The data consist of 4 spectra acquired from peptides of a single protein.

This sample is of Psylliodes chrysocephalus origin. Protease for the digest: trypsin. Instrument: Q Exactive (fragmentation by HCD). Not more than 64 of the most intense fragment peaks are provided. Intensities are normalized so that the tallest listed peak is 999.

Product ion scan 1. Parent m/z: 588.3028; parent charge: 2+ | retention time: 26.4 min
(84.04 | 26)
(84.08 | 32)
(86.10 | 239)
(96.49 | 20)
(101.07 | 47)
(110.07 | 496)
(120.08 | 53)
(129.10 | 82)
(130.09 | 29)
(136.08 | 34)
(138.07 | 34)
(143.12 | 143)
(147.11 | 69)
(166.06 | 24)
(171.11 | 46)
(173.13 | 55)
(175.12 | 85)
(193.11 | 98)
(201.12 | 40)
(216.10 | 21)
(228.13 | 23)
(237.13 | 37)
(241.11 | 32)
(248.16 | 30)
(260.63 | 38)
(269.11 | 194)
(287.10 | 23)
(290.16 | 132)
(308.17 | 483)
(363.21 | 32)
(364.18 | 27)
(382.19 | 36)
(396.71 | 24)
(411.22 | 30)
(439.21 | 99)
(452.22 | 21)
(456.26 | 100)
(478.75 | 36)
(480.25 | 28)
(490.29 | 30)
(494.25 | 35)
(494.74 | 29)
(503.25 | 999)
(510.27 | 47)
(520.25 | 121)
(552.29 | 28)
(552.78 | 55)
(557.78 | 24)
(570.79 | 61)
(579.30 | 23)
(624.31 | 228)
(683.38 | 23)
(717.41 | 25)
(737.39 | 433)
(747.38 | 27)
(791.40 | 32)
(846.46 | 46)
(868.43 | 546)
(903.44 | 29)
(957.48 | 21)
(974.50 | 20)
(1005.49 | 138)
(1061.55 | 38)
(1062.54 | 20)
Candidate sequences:
  AVHMINFTSR (confidence 99%)
Interpreted peaks:
86.10 → L/I immonium
110.07 → H immonium
120.08 → F immonium
143.12 → a2
171.11 → b2
175.12 → y1
228.13 → int(IN)
237.13 → int(VH)
269.11 → int(HM)
290.16 → b3-H2O
308.17 → b3
382.19 → int(HMI)
411.22 → a4
439.21 → b4
494.25 → y8-H2O 2+
494.74 → y8-NH3 2+
503.25 → y8 2+
510.27 → y4
552.29 → b5
552.78 → y9 2+
624.31 → y5
737.39 → y6
868.43 → y7
1005.49 → y8

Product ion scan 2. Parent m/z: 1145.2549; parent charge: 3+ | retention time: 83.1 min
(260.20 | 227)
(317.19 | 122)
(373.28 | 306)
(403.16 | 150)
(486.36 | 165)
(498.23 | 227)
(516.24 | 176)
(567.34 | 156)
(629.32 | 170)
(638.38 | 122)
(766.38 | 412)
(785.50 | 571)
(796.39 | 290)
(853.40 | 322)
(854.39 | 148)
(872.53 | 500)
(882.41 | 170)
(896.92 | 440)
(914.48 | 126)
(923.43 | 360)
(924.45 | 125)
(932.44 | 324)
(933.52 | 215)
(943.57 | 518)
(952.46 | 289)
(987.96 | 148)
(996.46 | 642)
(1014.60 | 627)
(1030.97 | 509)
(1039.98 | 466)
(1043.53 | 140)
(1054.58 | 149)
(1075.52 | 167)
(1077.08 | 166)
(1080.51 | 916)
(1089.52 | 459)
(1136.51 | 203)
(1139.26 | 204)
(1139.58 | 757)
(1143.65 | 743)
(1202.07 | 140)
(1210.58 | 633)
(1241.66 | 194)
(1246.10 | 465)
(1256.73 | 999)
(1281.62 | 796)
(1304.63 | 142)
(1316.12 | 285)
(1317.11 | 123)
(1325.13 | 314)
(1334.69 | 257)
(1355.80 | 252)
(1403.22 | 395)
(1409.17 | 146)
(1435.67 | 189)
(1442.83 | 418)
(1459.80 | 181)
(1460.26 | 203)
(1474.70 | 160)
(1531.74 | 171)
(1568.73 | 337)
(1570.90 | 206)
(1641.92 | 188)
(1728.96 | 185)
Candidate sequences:
  NSNSLIHWTLDSAEHSAQSVLEAASPAMILLK (confidence 99%)
Interpreted peaks:
260.20 → y2
373.28 → y3
403.16 → b4
486.36 → y4
498.23 → b5-H2O
516.24 → b5
629.32 → b6
766.38 → b7
785.50 → y7
853.40 → b15 2+
872.53 → y8
896.92 → b16 2+
923.43 → b17-H2O 2+
932.44 → b17 2+
933.52 → y18 2+
943.57 → y9
952.46 → b8
987.96 → b18-NH3 2+
996.46 → b18 2+
1014.60 → y10
1030.97 → b19-H2O 2+
1039.98 → b19 2+
1077.08 → y21 2+
1080.51 → b20-H2O 2+
1089.52 → b20 2+
1139.26 → precursor-H2O 3+
1139.58 → precursor-NH3 3+
1143.65 → y11
1202.07 → b22-NH3 2+
1210.58 → b22 2+
1241.66 → y24 2+
1246.10 → b23 2+
1256.73 → y12
1281.62 → b11
1316.12 → b25-H2O 2+
1325.13 → b25 2+
1334.69 → y25 2+
1355.80 → y13
1403.22 → y26 2+
1409.17 → b27 2+
1442.83 → y14
1474.70 → b28 2+
1568.73 → b14
1570.90 → y15
1641.92 → y16
1728.96 → y17

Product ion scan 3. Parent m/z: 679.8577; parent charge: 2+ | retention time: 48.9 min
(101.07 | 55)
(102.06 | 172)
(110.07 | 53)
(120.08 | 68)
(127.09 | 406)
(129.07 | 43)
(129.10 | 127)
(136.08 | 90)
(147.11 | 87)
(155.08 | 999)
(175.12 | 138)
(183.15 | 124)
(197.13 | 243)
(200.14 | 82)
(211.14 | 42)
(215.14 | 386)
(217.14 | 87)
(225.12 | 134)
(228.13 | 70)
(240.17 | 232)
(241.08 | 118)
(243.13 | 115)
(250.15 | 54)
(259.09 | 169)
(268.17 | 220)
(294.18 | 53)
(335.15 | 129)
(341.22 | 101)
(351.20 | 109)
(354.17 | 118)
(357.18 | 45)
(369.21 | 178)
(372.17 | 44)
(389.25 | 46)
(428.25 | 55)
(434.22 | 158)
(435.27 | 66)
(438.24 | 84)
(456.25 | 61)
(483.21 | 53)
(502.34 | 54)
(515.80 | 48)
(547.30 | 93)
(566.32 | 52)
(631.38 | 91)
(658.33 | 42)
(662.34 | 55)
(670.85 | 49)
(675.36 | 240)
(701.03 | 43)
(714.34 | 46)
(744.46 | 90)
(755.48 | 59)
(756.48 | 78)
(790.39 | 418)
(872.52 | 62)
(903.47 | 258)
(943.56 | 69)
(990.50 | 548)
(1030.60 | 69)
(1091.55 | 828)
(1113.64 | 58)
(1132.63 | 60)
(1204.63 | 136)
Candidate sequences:
  GPITSIDQIVC[+57.0215]R (confidence 99%)
Interpreted peaks:
101.07 → Q immonium
127.09 → a2
155.08 → b2
175.12 → y1
183.15 → int(PI-CO)
197.13 → int(IT-H2O)
211.14 → int(PI)
215.14 → int(IT)
240.17 → a3
250.15 → b3-H2O
268.17 → b3
335.15 → y2
341.22 → a4
351.20 → b4-H2O
357.18 → int(IDQ)
369.21 → b4
428.25 → a5
434.22 → y3
438.24 → b5-H2O
456.25 → b5
547.30 → y4
658.33 → y5-NH3
670.85 → precursor-H2O 2+
675.36 → y5
790.39 → y6
903.47 → y7
990.50 → y8
1091.55 → y9
1204.63 → y10

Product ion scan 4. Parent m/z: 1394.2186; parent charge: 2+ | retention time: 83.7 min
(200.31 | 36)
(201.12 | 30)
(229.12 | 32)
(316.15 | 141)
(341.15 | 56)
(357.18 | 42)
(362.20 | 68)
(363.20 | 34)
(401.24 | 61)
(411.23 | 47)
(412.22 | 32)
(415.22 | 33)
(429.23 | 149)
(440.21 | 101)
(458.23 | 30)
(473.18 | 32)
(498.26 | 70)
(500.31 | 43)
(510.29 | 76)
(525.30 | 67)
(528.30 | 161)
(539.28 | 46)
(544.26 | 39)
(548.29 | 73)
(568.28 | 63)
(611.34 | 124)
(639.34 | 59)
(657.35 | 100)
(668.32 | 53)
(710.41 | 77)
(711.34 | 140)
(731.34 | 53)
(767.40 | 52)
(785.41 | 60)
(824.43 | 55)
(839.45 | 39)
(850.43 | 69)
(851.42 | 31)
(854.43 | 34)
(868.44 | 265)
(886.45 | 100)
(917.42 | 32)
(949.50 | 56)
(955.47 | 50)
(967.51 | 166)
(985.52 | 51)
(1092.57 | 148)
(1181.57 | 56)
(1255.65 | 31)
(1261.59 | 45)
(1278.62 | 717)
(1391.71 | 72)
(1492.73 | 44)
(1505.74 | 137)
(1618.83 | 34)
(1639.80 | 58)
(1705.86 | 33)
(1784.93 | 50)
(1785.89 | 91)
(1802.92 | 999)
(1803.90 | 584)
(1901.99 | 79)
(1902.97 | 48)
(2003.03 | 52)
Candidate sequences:
  SLDIVEQTVPSINLPPEMIYWNTK (confidence 99%)
Interpreted peaks:
201.12 → b2
229.12 → int(LD)
316.15 → b3
357.18 → int(VEQ)
362.20 → y3
401.24 → a4
411.23 → b4-H2O
412.22 → int(PSIN)
429.23 → b4
458.23 → int(VEQT)
500.31 → a5
510.29 → b5-H2O
525.30 → int(PSINL)
528.30 → b5
548.29 → y4
568.28 → int(PPEMI)
639.34 → b6-H2O
657.35 → b6
711.34 → y5
731.34 → int(PPEMIY)
767.40 → b7-H2O
785.41 → b7
824.43 → y6
868.44 → b8-H2O
886.45 → b8
955.47 → y7
967.51 → b9-H2O
985.52 → b9
1181.57 → y9
1261.59 → y10-NH3
1278.62 → y10
1391.71 → y11
1505.74 → y12
1618.83 → y13
1705.86 → y14
1785.89 → y15-NH3
1802.92 → y15
1901.99 → y16
2003.03 → y17

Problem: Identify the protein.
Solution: Lipid storage droplets surface-binding protein 1 (PSYICH_LOCUS9764, A0A9P0D0J3).

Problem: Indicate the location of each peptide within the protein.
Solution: NSNSLIHWTLDSAEHSAQSVLEAASPAMILLK (88-119), GPITSIDQIVCR (120-131), SLDIVEQTVPSINLPPEMIYWNTK (132-155), AVHMINFTSR (328-337).

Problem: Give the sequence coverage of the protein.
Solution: A total of 78 of 451 residues (17%).